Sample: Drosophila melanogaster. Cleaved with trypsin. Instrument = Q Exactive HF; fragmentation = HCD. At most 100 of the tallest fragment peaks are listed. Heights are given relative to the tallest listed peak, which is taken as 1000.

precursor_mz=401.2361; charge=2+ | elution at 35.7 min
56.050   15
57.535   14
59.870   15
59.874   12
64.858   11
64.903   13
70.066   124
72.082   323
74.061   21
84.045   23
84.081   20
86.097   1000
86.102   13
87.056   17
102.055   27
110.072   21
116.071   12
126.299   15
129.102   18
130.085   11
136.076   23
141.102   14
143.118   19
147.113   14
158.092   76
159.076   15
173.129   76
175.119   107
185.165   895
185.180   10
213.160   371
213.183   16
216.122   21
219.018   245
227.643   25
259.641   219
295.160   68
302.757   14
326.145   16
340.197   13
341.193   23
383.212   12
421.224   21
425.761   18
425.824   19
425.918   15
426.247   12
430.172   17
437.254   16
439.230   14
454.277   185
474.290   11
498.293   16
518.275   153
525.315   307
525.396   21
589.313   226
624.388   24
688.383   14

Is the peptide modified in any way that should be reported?
Yes, it has oxidation on M5.

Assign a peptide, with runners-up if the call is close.
LVAPM[Oxidation]VR
Conf.: 0.98
Lower-ranked matches: none

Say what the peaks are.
{"70.07": "immonium P", "72.08": "immonium V", "86.10": "immonium L/I", "158.09": "y1-NH3", "175.12": "y1", "185.17": "a2", "213.16": "b2", "227.64": "y4-CH4SO++", "259.64": "y4++", "295.16": "y5++", "421.22": "y3", "454.28": "y4-CH4SO", "518.28": "y4", "525.32": "y5-CH4SO", "589.31": "y5", "688.38": "y6"}

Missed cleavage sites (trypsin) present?
It has none.

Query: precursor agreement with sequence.
The calculated value is m/z 401.2362, and the resulting error is -0.2 ppm.

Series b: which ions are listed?
b2.